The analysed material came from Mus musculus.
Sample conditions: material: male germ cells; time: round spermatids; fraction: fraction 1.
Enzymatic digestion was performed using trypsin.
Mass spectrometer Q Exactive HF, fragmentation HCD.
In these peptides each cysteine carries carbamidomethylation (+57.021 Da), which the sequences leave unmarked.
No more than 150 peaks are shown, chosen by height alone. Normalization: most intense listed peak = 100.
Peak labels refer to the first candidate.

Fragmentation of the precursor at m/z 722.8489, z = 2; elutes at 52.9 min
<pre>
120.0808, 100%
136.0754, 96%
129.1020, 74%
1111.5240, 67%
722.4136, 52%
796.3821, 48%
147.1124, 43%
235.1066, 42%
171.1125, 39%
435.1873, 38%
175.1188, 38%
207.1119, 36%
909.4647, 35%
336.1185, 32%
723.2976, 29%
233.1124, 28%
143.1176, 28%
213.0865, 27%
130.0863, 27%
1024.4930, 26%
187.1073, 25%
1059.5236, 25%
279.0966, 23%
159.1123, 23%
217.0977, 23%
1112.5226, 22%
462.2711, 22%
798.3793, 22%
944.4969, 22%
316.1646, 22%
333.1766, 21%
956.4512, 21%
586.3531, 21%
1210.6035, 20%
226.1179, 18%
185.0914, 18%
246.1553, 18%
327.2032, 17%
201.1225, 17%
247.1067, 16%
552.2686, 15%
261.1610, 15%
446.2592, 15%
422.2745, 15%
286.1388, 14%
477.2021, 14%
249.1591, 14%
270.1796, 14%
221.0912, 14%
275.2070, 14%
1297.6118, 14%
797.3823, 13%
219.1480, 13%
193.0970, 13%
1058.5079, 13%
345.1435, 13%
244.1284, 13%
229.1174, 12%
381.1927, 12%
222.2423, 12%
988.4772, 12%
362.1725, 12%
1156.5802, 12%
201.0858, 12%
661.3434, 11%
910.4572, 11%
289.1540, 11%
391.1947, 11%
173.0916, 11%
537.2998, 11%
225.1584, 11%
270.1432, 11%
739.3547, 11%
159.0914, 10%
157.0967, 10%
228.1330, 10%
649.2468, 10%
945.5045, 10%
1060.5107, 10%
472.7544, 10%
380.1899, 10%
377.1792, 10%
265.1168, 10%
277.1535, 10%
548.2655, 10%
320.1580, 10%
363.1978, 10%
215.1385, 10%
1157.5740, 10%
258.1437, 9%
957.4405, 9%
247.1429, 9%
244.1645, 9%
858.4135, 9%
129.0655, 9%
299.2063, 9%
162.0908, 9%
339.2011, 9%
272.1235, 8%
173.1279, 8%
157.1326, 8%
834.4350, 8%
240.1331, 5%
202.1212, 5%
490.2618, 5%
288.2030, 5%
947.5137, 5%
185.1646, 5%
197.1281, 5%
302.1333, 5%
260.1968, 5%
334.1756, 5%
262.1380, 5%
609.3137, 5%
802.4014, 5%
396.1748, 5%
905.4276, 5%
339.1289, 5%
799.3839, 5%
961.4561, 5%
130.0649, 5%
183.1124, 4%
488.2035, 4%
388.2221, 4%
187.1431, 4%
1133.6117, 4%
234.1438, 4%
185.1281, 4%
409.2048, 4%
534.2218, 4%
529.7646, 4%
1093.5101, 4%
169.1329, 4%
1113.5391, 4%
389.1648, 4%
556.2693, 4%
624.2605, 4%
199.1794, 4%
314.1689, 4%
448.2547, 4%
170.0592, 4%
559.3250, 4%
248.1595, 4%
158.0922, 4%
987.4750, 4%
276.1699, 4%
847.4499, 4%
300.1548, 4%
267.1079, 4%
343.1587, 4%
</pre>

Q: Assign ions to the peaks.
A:
y1 +K: 147.1124
y2 +K: 275.2070
y3 +F: 422.2745
y4 +D: 537.2998
y6 +SD: 739.3547
y7 +G: 796.3821
y8 +L: 909.4647
y9 +D: 1024.4930
y10 +S: 1111.5240
y10^2: 556.2693
y12 +SV: 1297.6118
b2 +FS: 235.1066
b3 +V: 334.1756
y1-18: 129.1020
y1-17: 130.0863
y10-18: 1093.5101
b2-18: 217.0977
b3-18: 316.1646
a2: 207.1119
internal LGS-18: 240.1331
internal LGS: 258.1437
internal DLG: 286.1388
internal VSD: 302.1333
internal SVSD: 389.1648
internal DFK: 391.1947
imm(F): 120.0808
y7 isotope: 797.3823
y10 isotope: 1112.5226

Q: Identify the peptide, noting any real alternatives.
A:
1. FSVSDLGSDDFKK 0.99